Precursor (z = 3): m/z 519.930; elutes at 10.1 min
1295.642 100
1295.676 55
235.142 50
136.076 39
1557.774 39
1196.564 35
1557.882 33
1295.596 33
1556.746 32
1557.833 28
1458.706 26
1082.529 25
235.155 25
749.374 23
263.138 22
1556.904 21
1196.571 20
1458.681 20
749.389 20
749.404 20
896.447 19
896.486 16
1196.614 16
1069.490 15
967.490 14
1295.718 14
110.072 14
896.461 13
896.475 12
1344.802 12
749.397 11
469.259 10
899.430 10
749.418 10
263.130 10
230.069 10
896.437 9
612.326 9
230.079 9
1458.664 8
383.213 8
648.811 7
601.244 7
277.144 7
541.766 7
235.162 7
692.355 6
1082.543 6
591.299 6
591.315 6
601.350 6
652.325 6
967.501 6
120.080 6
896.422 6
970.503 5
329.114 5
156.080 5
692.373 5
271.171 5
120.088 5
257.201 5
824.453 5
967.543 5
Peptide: VYVNDAFGTAHRAH (confidence 90%)
Monoisotopic mass: 1556.7484 Da; Matched intensity: 38%; Bond coverage: 10 of 13; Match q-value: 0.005
Peak annotations: imm H 110.072, imm F 120.080, imm Y 136.076, a2 235.142, b2 263.138, y3 383.213, y10++ 541.766, y5 591.315, y6 692.355, y7 749.374, y8 896.447, y9 967.490, y10 1082.529, y11 1196.564, y12 1295.642, y13 1458.681

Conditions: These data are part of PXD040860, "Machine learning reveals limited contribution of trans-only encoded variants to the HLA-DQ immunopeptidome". organism=Homo sapiens. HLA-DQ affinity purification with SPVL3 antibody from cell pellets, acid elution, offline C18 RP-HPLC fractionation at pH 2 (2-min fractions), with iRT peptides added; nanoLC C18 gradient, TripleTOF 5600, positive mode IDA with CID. Experimental condition: run type: fraction series; strain: IHW09090; material: HLA-homozygous B lymphoblastoid cells; medium: RPMI with 15% fetal bovine serum and sodium pyruvate; extract: HLA-DQ-bound peptides (SPVL3 antibody affinity eluate); fraction: RP-HPLC fraction 18. Peptides analyzed as is, no protease digest. Which instrument? TripleTOF 5600.